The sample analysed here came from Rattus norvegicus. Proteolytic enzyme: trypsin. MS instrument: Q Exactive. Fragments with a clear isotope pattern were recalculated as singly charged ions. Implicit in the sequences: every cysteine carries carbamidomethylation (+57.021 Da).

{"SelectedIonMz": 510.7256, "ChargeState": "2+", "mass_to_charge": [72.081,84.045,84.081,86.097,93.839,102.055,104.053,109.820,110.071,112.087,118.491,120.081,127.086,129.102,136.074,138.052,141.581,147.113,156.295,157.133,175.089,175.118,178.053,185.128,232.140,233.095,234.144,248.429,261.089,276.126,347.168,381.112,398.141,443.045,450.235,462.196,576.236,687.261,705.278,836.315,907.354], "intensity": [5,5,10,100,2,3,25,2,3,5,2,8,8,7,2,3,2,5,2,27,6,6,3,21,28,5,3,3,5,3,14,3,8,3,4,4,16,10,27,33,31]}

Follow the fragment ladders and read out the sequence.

Converting the precursor at m/z 510.7256 (2+) to neutral mass gives 1019.437 Da.

Take water plus a proton (19.018) as the start and read the y series from the C-terminus:
y1 175.118: +156.100 = R
y2 232.140: +57.022 = G
y3 347.168: +115.028 = D
y4 462.196: +115.028 = D
y5 576.236: +114.040 = N
y6 705.278: +129.042 = E
y7 836.315: +131.037 = M
y8 907.354: +71.039 = A
MH+ minus the last y ion: 113.09 = L/I

Sequence matched: IAMENDDGR (theoretical mass 1019.434 Da). The ladders do not distinguish L from I.

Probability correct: 99%
Annotation: 84.045: imm. E-H2O | 86.097: imm. L/I | 102.055: imm. E | 104.053: imm. M | 112.087: imm. R-NH3 | 157.133: a2 | 175.118: y1 | 185.128: b2 | 232.140: y2 | 233.095: internal ME-CO | 261.089: internal ME | 347.168: y3 | 462.196: y4 | 576.236: y5 | 687.261: y6-H2O | 705.278: y6 | 836.315: y7 | 907.354: y8